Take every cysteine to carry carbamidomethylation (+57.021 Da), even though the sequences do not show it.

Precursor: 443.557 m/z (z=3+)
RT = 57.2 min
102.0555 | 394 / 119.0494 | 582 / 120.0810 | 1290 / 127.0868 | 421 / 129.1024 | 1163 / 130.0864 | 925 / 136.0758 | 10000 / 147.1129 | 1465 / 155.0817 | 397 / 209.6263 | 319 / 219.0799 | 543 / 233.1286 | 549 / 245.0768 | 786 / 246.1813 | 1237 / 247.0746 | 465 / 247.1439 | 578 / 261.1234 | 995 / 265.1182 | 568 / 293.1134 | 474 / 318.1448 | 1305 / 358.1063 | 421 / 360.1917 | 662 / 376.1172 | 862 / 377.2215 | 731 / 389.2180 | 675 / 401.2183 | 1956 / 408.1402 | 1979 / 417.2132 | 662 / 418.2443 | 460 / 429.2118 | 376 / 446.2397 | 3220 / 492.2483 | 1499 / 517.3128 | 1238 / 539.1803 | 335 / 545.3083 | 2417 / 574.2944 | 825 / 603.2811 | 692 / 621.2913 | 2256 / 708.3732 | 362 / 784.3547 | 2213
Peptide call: KGPYVYEDMVK (confident)
PTMs: none; Bond coverage: 7 of 10; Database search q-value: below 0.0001; Neutral mass: 1327.649 Da; Residues whose order the peaks leave open: K1-Y4
Identified fragments: 147.11 (y1), 246.18 (y2), 377.22 (y3), 492.25 (y4), 621.29 (y5), 784.35 (y6), 446.24 (b4), 545.31 (b5), 708.37 (b6), 129.10 (y1-H2O), 130.09 (y1-NH3), 360.19 (y3-NH3), 603.28 (y5-H2O), 429.21 (b4-NH3), 418.24 (a4), 517.31 (a5), 127.09 (int GP-CO), 155.08 (int GP), 219.08 (int DM-CO), 233.13 (int PY-CO), 245.08 (int ED), 247.07 (int DM), 261.12 (int PY), 265.12 (int YE-CO), 293.11 (int YE), 318.14 (int GPY), 358.11 (int EDM-H2O), 376.12 (int EDM), 408.14 (int YED), 417.21 (int GPYV), 539.18 (int YEDM), 102.06 (E immonium), 136.08 (Y immonium)

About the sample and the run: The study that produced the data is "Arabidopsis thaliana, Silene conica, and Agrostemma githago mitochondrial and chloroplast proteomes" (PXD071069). Experimental condition: organism: Arabidopsis thaliana; strain: Col-0; material: purified chloroplasts from rosette leaves; time: about 9 weeks after sowing; medium: potting mix, short day (10 h light); extract: PreOmics iST lysis, S-trap tryptic digest. Proteins were digested with trypsin. Spectra were acquired by HCD fragmentation; the instrument was Q Exactive HF.